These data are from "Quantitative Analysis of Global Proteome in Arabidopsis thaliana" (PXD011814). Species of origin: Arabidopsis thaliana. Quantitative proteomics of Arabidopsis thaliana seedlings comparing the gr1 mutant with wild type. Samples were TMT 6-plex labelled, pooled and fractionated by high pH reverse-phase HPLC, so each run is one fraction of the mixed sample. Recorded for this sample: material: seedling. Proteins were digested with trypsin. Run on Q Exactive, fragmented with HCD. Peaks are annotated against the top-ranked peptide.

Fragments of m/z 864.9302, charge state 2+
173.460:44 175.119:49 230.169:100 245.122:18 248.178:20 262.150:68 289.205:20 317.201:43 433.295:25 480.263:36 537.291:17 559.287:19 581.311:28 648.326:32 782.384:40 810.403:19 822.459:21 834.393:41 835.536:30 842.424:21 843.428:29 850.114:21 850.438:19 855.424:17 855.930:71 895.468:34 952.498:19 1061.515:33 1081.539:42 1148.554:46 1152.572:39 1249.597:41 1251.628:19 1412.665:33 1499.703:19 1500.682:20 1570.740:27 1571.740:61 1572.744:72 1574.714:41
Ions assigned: y1 175.12 | y2 262.15 | y6 648.33 | y8 834.39 | y11 1061.52 | y12 1148.55 | y13 1249.60 | y14 1412.67 | b1 317.20 | b2 480.26 | b3 581.31 | b6 782.38 | b7 895.47 | b8 952.50 | b9 1081.54 | b10 1152.57 | b11 1251.63 | y2-NH3 245.12 | y5-H2O 559.29 | a1 289.21 | prec-H2O^2+ 855.93 | cleaved tag 230.17
Peptide candidates: {"[TMT6plex]-SYTSGGLGEAVSESR": "99%"}
Chemical formula: C69[13C]4H118N19[15N]O28; Calculated monoisotopic mass: 1727.8529 Da; Error: -4.1 ppm; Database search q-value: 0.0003